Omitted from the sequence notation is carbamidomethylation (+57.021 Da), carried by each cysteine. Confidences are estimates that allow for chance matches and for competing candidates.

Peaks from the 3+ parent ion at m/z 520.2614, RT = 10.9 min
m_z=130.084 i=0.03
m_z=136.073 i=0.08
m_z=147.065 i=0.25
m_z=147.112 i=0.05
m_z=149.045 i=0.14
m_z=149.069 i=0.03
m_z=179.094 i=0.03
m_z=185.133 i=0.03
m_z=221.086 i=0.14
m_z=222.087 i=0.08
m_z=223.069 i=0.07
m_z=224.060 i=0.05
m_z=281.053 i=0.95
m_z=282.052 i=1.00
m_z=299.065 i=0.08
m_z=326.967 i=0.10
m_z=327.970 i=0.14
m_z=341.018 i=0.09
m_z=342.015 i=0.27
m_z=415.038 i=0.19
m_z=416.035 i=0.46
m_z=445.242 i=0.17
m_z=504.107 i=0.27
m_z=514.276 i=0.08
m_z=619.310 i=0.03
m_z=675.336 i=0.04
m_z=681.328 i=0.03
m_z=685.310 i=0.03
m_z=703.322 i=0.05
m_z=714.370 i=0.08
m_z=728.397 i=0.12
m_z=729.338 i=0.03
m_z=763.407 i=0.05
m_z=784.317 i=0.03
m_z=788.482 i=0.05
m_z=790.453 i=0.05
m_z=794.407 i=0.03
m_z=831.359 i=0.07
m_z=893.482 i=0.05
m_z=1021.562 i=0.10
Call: MYGHTIQPSVPSNK
Confidence: 90%
PTMs: none | Calculated monoisotopic mass: 1557.7610 Da | Intensity explained: 10% | Backbone bonds with an ion: 5 of 13 | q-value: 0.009 | Neutral mass: 1557.762 Da | Residues the ladder does not order: Y2-I6, P8-V10, P11-N13
Matched peaks: y4 (445.242); y7 (728.397); y13^2 (714.370); y1 (147.112); b6 (703.322); a6 (675.336); b6-H2O (685.310)

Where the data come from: Enzyme used for proteolysis: trypsin. Tandem mass spectra were obtained on TripleTOF 6600+.